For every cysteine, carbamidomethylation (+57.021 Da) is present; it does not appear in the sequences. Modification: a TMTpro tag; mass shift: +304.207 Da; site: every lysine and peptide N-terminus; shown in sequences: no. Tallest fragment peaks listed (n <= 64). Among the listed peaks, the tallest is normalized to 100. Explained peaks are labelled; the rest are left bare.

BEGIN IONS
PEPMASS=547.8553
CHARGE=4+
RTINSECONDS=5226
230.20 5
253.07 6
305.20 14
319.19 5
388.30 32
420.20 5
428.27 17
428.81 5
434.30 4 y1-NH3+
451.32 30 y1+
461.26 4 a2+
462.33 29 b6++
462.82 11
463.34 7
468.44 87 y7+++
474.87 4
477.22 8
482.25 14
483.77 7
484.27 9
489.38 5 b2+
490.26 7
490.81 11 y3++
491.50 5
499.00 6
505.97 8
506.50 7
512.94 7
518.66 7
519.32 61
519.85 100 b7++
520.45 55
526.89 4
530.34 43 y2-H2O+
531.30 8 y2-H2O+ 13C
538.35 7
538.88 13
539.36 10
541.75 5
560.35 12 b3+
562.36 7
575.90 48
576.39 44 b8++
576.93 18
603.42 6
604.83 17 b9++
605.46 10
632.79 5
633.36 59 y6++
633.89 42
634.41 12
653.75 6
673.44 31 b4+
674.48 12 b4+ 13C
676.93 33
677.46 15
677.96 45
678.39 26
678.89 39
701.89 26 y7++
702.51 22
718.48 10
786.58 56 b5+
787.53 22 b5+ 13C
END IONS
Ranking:
#1 IAALLHDIGKPK, confident
Error: -0.2 ppm
Cleavages seen: 9 of 11
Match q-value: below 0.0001
From protein: tRNA nucleotidyltransferase (KY5_4047c, A0A291QC85)
Location: 295-306
Organism: Streptomyces formicae
Stretches of unproven order: I1-A2, K10-P11

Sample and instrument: Source organism: Streptomyces formicae. The peptides result from digestion with trypsin. These are CID spectra acquired on Orbitrap Eclipse. Expect fragment mass errors of up to 0.5 m/z.